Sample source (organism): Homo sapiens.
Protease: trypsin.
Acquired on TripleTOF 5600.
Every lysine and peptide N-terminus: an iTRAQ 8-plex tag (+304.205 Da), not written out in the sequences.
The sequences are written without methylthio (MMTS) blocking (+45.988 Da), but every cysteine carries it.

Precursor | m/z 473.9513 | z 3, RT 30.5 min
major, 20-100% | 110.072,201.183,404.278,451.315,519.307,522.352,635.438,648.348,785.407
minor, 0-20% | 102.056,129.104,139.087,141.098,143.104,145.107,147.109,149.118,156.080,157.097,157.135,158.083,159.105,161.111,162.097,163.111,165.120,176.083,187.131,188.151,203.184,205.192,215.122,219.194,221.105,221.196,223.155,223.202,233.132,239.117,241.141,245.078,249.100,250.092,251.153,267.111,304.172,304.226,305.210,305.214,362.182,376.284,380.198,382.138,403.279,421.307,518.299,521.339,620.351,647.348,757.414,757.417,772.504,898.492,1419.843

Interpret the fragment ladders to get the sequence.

The neutral mass is 1418.832 Da for the 3+ precursor at m/z 473.9513.

From the C-terminus, the y series, with water plus one proton (19.018) as its origin:
y1 451.315: +432.297 = K(+304.21)
y2 522.352: +71.037 = A
y3 635.438: +113.086 = L/I
y4 772.504: +137.066 = H
From the final y ion to the whole peptide (MH+): 647.34 = an unresolved gap

In the b series, reading runs from the N-terminus and begins at a proton (1.007):
b1 404.278: +403.271 = V with the terminal +304.21
b2 519.307: +115.029 = D
b3 648.348: +129.041 = E
b4 785.407: +137.059 = H
b5 898.492: +113.085 = L/I
From the last b ion to the whole peptide (MH+ - H2O): 503.34 = a gap (could be A + K(+304.21), in either order)

Match = VDEHLAK, mass (calc.) = 1418.834 Da. The masses do not tell L from I, so that choice is not read from the ladders.

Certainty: 99%
Peaks accounted for: 102.056 (imm. E), 110.072 (imm. H), 245.078 (int. DE), 305.210 (tag ion), 376.284 (a1), 404.278 (b1), 451.315 (y1), 519.307 (b2), 522.352 (y2), 620.351 (a3), 635.438 (y3), 648.348 (b3), 757.414 (a4), 772.504 (y4), 785.407 (b4), 898.492 (b5), 1419.843 (parent)